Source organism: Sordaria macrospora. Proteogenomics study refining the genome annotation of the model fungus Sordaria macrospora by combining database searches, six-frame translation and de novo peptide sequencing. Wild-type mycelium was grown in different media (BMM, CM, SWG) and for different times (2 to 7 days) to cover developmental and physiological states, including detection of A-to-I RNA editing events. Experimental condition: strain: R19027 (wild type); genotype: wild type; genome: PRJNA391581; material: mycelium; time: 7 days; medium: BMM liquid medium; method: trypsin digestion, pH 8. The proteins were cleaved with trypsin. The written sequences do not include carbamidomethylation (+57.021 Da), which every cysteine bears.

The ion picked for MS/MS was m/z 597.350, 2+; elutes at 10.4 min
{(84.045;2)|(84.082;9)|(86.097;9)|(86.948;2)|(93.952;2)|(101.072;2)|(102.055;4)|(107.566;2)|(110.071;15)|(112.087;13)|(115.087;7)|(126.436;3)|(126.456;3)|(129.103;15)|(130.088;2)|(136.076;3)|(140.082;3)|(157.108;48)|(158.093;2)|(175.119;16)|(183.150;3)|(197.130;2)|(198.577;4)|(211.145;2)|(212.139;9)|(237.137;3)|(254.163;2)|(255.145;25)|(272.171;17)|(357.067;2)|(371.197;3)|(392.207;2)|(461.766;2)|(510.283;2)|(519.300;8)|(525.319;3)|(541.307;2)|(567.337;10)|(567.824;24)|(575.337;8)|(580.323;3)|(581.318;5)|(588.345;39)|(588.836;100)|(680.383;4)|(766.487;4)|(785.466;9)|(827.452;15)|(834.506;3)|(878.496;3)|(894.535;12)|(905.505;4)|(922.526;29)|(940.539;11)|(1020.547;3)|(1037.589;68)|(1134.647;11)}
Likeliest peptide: RPIFVATHPR
Match probability: 0.99
Close rivals: none
Modifications: none
Theoretical neutral mass: 1192.6829 Da
Share of listed intensity explained: 76%
Bond coverage: 9 of 9
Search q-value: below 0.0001
Source protein: P-loop containing nucleoside triphosphate hydrolase protein (SMACR_08099, A0A8S8ZKT5)
Protein positions: 9-18
Observed mass: 1192.685 Da
Residues whose order the peaks leave open: none
Peaks accounted for: 86.097 = imm L/I; 110.071 = imm H; 112.087 = imm R-NH3; 157.108 = y1-H2O; 158.093 = y1-NH3; 175.119 = y1; 183.150 = PI-CO internal; 211.145 = PI internal; 237.137 = b2-NH3; 254.163 = b2; 255.145 = y2-NH3; 272.171 = y2; 392.207 = y3-NH3; 461.766 = b8^2+; 510.283 = y4; 519.300 = y9^2+; 581.318 = y5; 588.345 = parent-H2O^2+; 588.836 = parent-NH3^2+; 680.383 = y6; 785.466 = b7; 827.452 = y7; 894.535 = a8; 905.505 = b8-NH3; 922.526 = b8; 940.539 = y8; 1037.589 = y9